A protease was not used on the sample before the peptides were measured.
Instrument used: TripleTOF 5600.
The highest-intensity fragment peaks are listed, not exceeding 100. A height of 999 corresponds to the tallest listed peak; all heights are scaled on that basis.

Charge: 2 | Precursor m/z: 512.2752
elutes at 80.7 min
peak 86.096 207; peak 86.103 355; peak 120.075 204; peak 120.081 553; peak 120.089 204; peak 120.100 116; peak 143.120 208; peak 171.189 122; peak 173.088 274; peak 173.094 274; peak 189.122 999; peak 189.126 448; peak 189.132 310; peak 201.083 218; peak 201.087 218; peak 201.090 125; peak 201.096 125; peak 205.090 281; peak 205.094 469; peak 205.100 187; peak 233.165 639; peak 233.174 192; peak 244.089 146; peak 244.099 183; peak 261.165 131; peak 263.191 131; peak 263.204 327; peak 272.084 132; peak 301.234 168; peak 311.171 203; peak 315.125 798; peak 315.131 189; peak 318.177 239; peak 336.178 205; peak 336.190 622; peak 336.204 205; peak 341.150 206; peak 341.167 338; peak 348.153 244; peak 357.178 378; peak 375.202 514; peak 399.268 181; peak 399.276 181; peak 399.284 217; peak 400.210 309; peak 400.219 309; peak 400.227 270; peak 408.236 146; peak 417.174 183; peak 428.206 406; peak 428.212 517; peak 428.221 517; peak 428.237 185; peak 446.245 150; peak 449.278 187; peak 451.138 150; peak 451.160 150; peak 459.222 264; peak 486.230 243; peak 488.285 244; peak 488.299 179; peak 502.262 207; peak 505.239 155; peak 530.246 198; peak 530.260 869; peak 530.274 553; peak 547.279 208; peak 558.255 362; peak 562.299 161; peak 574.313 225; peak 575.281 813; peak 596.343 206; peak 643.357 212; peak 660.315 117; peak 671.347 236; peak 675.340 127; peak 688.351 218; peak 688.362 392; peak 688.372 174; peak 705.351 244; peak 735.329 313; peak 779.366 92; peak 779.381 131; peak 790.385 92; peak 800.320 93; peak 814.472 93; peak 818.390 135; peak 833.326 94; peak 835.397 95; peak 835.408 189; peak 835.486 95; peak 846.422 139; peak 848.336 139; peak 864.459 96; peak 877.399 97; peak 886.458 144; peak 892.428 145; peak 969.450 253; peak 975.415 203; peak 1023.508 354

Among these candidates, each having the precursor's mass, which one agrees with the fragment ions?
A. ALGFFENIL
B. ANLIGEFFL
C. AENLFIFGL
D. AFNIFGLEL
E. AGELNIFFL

C, that is, AENLFIFGL.

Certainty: 0.99
Assignments: imm L/I (86.096), imm F (120.081), a2 (173.094), y2 (189.122), b2 (201.087), b3 (315.131), y3-H2O (318.177), y3 (336.190), int. ENL (357.178), int. NLF (375.202), a4 (400.219), b4 (428.212), y4 (449.278), int. NLFI (488.285), a5 (547.279), b5-NH3 (558.255), b5 (575.281), y5 (596.343), b6-NH3 (671.347), b6 (688.362), b7-NH3 (818.390)